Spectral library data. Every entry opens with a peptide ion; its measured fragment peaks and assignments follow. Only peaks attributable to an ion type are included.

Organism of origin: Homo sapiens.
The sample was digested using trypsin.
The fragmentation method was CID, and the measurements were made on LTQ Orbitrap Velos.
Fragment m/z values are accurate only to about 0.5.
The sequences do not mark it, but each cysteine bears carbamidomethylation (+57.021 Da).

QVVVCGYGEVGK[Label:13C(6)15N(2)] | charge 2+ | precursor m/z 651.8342
309.21 (I=13) b3-H2O
310.21 (I=15) b3-NH3
311.24 (I=15) y3
408.30 (I=14) b4-H2O
409.27 (I=24) b4-NH3
439.33 (I=12) y8²⁺
488.57 (I=23) y9²⁺
497.18 (I=26) y5
625.26 (I=11) b6-H2O
717.33 (I=72) y7
718.32 (I=25) y7+i
877.32 (I=100) y8
878.29 (I=34) y8+i
974.36 (I=24) b9-H2O
976.39 (I=53) y9
977.35 (I=21) y9+i
1073.39 (I=16) b10-H2O
1075.41 (I=57) y10
1076.38 (I=33) y10+i
Certainty: very strong

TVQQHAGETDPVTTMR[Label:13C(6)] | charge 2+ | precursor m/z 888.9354
514.28 (I=4) y4
566.25 (I=5) a5
576.28 (I=6) b5-H2O
594.20 (I=7) b5
660.65 (I=6) y12²⁺
665.30 (I=11) b6
710.37 (I=100) y6
711.38 (I=22) y6+i
722.34 (I=5) b7
780.05 (I=21) y14-H2O²⁺
825.33 (I=8) y7
826.40 (I=3) y7+i
851.34 (I=15) b8
852.29 (I=8) b8+i
926.43 (I=13) y8
927.42 (I=4) y8+i
1049.31 (I=5) b10-H2O
1055.50 (I=4) y9
1067.37 (I=32) b10
1068.43 (I=17) b10+i
1112.43 (I=40) y10
1113.42 (I=23) y10+i
1183.48 (I=32) y11
1184.50 (I=16) y11+i
1320.54 (I=15) y12
1321.62 (I=9) y12+i
Certainty: very strong

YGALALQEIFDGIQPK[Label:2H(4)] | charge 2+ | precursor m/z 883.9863
359.27 (I=21) y3-NH3
476.17 (I=29) b5
546.26 (I=32) y5
589.37 (I=17) b6
661.43 (I=35) y6
808.45 (I=100) y7
809.48 (I=47) y7+i
846.49 (I=22) b8
921.52 (I=53) y8
922.54 (I=32) y8+i
942.56 (I=17) b9-NH3
959.50 (I=34) b9
1050.56 (I=77) y9
1051.58 (I=61) y9+i
1160.65 (I=20) y10-H2O
1178.58 (I=82) y10
1179.61 (I=45) y10+i
1291.71 (I=68) y11
1292.75 (I=47) y11+i
1362.69 (I=34) y12
1391.63 (I=40) b13
1392.66 (I=44) b13+i
1519.70 (I=38) b14
1520.78 (I=36) b14+i
Certainty: very strong

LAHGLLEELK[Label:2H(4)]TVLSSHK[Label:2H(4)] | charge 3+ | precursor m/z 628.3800
462.21 (I=21) y4
492.23 (I=19) b5
674.40 (I=32) y6
734.49 (I=24) b7
757.53 (I=27) y7-H2O
775.46 (I=78) y7
781.29 (I=100) y14²⁺
850.12 (I=51) y15²⁺
863.40 (I=45) b8
864.49 (I=19) b8+i
976.55 (I=30) b9
Certainty: very strong

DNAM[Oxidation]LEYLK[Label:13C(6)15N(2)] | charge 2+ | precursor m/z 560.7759
230.07 (I=21) b2
268.34 (I=18) y2
284.14 (I=24) b3-NH3
431.23 (I=75) y3
432.29 (I=16) y3+i
446.31 (I=32) y7²⁺
673.38 (I=100) y5
674.38 (I=32) y5+i
820.43 (I=63) y6
821.54 (I=23) y6+i
891.43 (I=63) y7
892.38 (I=32) y7+i
949.30 (I=17) b8-NH3
Certainty: very strong

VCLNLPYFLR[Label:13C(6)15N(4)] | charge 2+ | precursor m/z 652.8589
260.15 (I=8) b2
487.19 (I=7) b4
572.23 (I=7) a5
583.19 (I=9) b5-NH3
600.22 (I=20) b5
601.39 (I=6) b5+i
603.23 (I=9) y9²⁺
608.17 (I=8) y4
705.35 (I=100) y5
706.34 (I=39) y5+i
818.42 (I=16) y6
819.51 (I=7) y6+i
932.42 (I=30) y7
933.40 (I=10) y7+i
1045.53 (I=32) y8
1046.48 (I=19) y8+i
Certainty: very strong